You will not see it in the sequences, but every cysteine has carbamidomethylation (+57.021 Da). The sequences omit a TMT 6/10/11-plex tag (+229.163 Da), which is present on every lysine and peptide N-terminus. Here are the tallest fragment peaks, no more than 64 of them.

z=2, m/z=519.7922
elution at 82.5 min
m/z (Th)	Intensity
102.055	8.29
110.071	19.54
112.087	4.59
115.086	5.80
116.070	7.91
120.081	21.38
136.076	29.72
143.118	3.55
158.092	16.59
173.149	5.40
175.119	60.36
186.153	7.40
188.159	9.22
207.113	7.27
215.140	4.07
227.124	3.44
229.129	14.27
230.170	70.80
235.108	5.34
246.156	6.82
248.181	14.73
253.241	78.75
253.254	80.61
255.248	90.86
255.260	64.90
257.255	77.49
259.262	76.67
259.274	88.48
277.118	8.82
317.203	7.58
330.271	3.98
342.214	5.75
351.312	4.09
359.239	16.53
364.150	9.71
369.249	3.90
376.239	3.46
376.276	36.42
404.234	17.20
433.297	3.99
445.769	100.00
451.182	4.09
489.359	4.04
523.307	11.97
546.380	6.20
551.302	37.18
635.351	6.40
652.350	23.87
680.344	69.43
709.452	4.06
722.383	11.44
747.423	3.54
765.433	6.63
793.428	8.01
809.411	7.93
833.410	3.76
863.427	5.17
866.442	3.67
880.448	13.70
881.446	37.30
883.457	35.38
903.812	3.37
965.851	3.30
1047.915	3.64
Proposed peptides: {"SSFELAR": "almost certain"}
PTMs: only the fixed ones | Calculated monoisotopic mass: 1037.5708 Da | Explained intensity: 31% | Backbone bonds with an ion: 6 of 6 | Order not fixed by the main ion series: none
Marked peaks: 102.055 [E immonium], 112.087 [R-NH3 immonium], 120.081 [F immonium], 158.092 [y1-NH3+], 175.119 [y1+], 229.129 [y2-NH3+], 230.170 [cleaved tag], 246.156 [y2+], 317.203 [b1+], 342.214 [y3-NH3+], 359.239 [y3+], 364.150 [internal SFE], 376.239 [a2+], 404.234 [b2+], 523.307 [a3+], 551.302 [b3+], 635.351 [y5+], 652.350 [a4+], 680.344 [b4+], 722.383 [y6+], 765.433 [a5+], 793.428 [b5+]

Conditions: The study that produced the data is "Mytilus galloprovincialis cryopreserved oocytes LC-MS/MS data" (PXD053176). The sample comes from Mytilus galloprovincialis. Conditions of this sample: material: oocytes; multiplexed conditions: seawater control, DMSO 1.5 M, ethylene glycol 1.5 M, each cryoprotectant with flash freezing or monitored slow freezing; fraction: 4. Digested with trypsin. The instrument used was LTQ Orbitrap Elite.